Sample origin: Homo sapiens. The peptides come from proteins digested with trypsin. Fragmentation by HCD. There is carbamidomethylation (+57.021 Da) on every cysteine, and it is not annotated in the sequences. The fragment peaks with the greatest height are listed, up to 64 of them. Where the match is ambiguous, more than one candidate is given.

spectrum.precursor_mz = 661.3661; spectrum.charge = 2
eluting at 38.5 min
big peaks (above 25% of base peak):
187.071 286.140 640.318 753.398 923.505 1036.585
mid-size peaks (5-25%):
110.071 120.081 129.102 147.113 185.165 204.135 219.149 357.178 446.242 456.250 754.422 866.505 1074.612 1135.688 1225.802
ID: GEVLGLLGHNGAGK
Match confidence: very likely
Runners-up: GEVIGLLGHNGAGK [long shot]
Mass alone cannot separate the I and L versions.
PTMs: none
Chemical formula: C57H96N18O18
Error: +2.0 ppm
Explained intensity: 77%
Observed mass: 1320.718 Da
Annotated peaks under the best match: 923.505: y10, 286.140: b3, 187.071: b2, 640.318: y7, 753.398: y8, 1036.585: y11, 446.242: y5, 129.102: y1-H2O, 147.113: y1, 456.250: b5, 110.071: immonium H, 204.135: y2